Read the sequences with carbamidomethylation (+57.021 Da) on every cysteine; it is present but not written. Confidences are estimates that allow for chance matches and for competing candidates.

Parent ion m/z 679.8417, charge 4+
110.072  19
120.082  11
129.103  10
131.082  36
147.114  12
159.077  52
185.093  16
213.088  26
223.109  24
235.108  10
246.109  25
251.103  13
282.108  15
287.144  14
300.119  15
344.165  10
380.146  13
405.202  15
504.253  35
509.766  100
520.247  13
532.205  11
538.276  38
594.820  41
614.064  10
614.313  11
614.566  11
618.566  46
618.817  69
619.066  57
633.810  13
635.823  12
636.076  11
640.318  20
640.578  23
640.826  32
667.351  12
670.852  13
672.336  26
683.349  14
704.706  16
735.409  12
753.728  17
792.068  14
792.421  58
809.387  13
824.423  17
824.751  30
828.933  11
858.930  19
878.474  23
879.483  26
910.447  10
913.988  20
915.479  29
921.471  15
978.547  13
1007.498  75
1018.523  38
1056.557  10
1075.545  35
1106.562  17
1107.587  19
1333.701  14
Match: SASPDFGDIAVSHVGAVVPTHGFSSFK
Reliability: very high
Formula: C123H182N32O38 | Calculated monoisotopic mass: 2715.3293 Da | Error: +3.1 ppm | Observed mass: 2715.338 Da | Stretches of unproven order: S1-A2, G7-I9, S12-V14, G15-V17, G22-F26
Annotation:
- imm(H), 110.072
- imm(F), 120.082
- y1-H2O+, 129.103
- a2+, 131.082
- y1+, 147.114
- b2+, 159.077
- b3+, 246.109
- int(SPD-H2O), 282.108
- int(SPD), 300.119
- y7++, 405.202
- y9++, 504.253
- int(PDFGD), 532.205
- y24++++, 618.566
- y24++++ iso1, 618.817
- y24++++ iso2, 619.066
- y13++, 667.351
- y6+, 672.336
- y21+++, 704.706
- y22+++, 753.728
- y23+++, 792.068
- y7+, 809.387
- y24+++, 824.423
- y24+++ iso1, 824.751
- y16++, 828.933
- y17++, 878.474
- y8+, 910.447
- y18++, 913.988
- y9+, 1007.498
- y21++, 1056.557
- y10+, 1106.562
- y13+, 1333.701

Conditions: Sample from Homo sapiens. Precursor fragmentation: HCD.